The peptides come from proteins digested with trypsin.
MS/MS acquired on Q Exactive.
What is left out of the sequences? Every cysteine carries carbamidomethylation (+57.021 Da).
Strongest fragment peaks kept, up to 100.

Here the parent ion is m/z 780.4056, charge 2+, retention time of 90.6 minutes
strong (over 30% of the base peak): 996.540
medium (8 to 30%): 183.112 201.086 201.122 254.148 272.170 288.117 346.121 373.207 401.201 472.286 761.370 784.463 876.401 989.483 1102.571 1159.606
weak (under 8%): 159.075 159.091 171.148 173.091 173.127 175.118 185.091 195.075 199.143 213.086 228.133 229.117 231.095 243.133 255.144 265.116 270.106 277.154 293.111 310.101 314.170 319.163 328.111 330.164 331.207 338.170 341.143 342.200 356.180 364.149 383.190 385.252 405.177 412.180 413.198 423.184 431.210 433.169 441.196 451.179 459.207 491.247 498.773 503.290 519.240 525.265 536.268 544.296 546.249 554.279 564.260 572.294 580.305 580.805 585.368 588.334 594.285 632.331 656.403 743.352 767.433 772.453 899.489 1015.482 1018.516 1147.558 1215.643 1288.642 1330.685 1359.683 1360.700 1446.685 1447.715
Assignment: LSAEYPDQAISIPR
Match confidence: firm, 99%
Other possibilities: nothing close
Modifications: none | Formula: C69H110N18O23 | Explained intensity: 65% | Bond coverage: 11 of 13 | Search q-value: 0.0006 | Observed mass: 1558.797 Da
Peak annotations:
159.075  SA internal
173.091  AE-CO internal
173.127  a2
175.118  y1
183.112  b2-H2O
185.091  PD-CO internal
201.086  AE internal
201.122  b2
213.086  PD internal
254.148  b3-H2O
255.144  y2-NH3
265.116  EY-CO internal
270.106  SAE-H2O internal
272.170  y2
288.117  SAE internal
293.111  EY internal
341.143  PDQ internal
364.149  AEY internal
373.207  a4
383.190  b4-H2O
385.252  y3
401.201  b4
412.180  PDQA internal
451.179  SAEY internal
472.286  y4
498.773  y9^2
525.265  PDQAI internal
536.268  a5
546.249  b5-H2O
564.260  b5
580.305  y10^2
580.805  y10^2+i
585.368  y5
656.403  y6
767.433  y7-NH3
784.463  y7
899.489  y8
996.540  y9
1159.606  y10
1288.642  b12
1359.683  y12